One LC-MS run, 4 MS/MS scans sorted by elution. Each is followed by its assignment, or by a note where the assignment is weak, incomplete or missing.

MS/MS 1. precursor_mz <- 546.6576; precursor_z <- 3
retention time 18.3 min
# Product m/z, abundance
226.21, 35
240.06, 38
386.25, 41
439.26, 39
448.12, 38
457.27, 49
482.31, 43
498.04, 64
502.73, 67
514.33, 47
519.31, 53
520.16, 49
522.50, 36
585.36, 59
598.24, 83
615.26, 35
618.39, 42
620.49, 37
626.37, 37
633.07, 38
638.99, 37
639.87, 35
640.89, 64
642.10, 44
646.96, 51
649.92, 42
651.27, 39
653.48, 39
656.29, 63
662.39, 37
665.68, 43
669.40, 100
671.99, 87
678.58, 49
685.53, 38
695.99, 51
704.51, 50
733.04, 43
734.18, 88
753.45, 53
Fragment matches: [(386.25, "y4+"), (514.33, "y5+"), (585.36, "y6+"), (598.24, "y13++"), (656.29, "y7+"), (662.39, "y14++")]
ID: TAAAKPAAKTAAAKPAAK (confidence 85%)
Share of listed intensity explained: 17%; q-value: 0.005

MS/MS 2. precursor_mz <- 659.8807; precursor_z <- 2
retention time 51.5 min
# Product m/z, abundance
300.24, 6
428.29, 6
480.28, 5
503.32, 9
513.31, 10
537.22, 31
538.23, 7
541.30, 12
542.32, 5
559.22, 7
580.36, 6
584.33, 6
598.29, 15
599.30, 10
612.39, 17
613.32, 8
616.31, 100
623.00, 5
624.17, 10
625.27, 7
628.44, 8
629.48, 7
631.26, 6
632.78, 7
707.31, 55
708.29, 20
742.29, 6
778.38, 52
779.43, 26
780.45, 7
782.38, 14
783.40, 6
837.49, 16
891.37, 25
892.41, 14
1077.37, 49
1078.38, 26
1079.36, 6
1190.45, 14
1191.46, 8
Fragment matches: [(428.29, "b3+"), (480.28, "y4+"), (513.31, "a4+"), (537.22, "y5+"), (538.23, "y5+ 13C"), (541.30, "b4+"), (542.32, "b4+ 13C"), (584.33, "a5+"), (612.39, "b5+"), (613.32, "b5+ 13C"), (707.31, "y7+"), (708.29, "y7+ 13C"), (778.38, "y8+"), (779.43, "y8+ 13C"), (782.38, "b7+"), (783.40, "b7+ 13C"), (891.37, "y9+"), (892.41, "y9+ 13C"), (1077.37, "y10+"), (1078.38, "y10+ 13C"), (1190.45, "y11+"), (1191.46, "y11+ 13C")]
ID: KIWLAGIGAYAR (confidence 99%)
Share of listed intensity explained: 64%; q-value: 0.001

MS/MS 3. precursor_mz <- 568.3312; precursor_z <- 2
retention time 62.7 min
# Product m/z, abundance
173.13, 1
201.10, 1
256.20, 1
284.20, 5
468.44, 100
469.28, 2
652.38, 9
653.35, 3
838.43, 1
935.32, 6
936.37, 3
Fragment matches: [(173.13, "a2+"), (201.10, "b2+"), (468.44, "y8++"), (652.38, "y6+"), (653.35, "y6+ 13C"), (838.43, "y7+"), (935.32, "y8+"), (936.37, "y8+ 13C")]
ID: SIPWPLIGPR (confidence 85%)
Share of listed intensity explained: 94%; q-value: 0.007

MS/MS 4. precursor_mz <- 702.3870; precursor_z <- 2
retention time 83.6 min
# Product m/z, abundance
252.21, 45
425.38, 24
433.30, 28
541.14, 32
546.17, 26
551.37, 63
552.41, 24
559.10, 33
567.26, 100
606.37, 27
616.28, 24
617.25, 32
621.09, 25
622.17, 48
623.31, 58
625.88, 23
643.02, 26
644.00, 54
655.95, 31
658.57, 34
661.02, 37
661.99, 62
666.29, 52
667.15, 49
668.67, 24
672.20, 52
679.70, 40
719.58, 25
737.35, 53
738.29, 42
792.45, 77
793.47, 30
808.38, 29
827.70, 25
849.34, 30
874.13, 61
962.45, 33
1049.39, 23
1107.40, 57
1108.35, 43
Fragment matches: no assignments
ID: no peptide assigned

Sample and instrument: Taxon: Pseudomonas putida KT2440. Proteins were subjected to digestion with trypsin. The instrument was LTQ Orbitrap Velos, and the fragmentation method was CID. The fragment scans are low resolution (about ±0.5 m/z).